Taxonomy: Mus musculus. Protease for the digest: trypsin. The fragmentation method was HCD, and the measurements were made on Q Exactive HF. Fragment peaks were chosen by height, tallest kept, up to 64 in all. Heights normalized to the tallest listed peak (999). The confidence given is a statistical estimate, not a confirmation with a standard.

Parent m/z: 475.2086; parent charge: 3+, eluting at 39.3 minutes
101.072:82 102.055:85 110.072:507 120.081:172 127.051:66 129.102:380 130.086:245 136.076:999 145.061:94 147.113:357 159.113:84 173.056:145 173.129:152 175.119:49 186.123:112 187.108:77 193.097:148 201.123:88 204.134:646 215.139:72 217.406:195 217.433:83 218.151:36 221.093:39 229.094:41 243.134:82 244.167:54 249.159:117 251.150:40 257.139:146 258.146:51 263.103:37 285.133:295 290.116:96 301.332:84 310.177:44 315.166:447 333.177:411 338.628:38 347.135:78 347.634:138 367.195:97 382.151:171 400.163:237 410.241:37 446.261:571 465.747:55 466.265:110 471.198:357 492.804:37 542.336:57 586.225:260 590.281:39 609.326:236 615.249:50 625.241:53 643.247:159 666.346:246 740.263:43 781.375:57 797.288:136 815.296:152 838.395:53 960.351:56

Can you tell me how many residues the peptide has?
It contains 13 residues.

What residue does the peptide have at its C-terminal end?
K = lysine.

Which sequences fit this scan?
#1 HFDADGN(+0.98)GYIEGK (prob. 99%)

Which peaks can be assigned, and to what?
136.076,imm(Y)
204.134,y(2)
446.261,y(4)
110.072,imm(H)
315.166,y(3)-H2O
333.177,y(3)
129.102,y(1)-H2O
471.198,b(4)
147.113,y(1)
285.133,b(2)
586.225,b(5)
666.346,y(6)
130.086,y(1)-NH3
400.163,b(3)
609.326,y(5)
120.081,imm(F)
382.151,b(3)-H2O
643.247,b(6)
815.296,b(8)
193.097,internal-GY-CO
257.139,a(2)
173.056,internal-DG
797.288,b(8)-H2O
186.123,y(2)-H2O
145.061,internal-DG-CO
102.055,imm(E)
243.134,internal-IE
187.108,y(2)-NH3
215.139,internal-IE-CO
781.375,y(7)
960.351,b(9)-H2O
625.241,b(6)-H2O
838.395,y(8)
615.249,a(6)
740.263,b(7)-H2O
221.093,internal-GY
263.103,internal-FD

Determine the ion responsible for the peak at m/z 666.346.
The peak at m/z 666.346 comes from y(6), that is, the last 6 residues (GYIEGK), charge 1+.

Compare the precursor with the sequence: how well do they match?
That is an error of -0.8 ppm, since the calculated m/z is 475.2090.

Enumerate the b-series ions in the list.
b2, b3, b4, b5, b6 and b8.

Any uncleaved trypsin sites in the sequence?
None were missed.